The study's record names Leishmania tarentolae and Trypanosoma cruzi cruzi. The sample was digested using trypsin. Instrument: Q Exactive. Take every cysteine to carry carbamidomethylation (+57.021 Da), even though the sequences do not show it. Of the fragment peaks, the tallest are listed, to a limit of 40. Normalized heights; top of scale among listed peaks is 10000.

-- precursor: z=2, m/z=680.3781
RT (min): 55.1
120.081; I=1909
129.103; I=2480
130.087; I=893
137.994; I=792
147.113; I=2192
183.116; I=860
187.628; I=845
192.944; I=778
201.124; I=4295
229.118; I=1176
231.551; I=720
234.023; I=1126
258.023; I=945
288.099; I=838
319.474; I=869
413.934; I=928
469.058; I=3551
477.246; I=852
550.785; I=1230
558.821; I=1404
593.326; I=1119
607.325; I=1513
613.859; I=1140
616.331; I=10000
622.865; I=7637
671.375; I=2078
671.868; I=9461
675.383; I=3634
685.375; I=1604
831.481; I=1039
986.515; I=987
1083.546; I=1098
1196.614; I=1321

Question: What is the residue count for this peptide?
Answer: Length: 12 residues.

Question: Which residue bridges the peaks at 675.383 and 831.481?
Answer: The separation is 156.098, consistent with arginine (R) at residue mass 156.101.

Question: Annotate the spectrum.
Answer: 147.113 y1+ +K | 675.383 y6+ | 831.481 y7+ +R | 622.865 y11++ | 229.118 b2+ +DI | 685.375 b6+ | 477.246 b9++ +PGN | 550.785 b10++ +F | 607.325 b11++ +I | 129.103 y1-H2O+ | 130.087 y1-NH3+ | 613.859 y11-H2O++ | 1196.614 b11-NH3+ | 201.124 a2+ | 671.375 p-H2O++ | 671.868 p-NH3++ | 120.081 imm F

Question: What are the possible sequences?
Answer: DISGRRPGNFIK (confidence 0.99)

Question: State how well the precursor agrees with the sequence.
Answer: The deviation from the calculated m/z of 680.3782 is -0.2 ppm.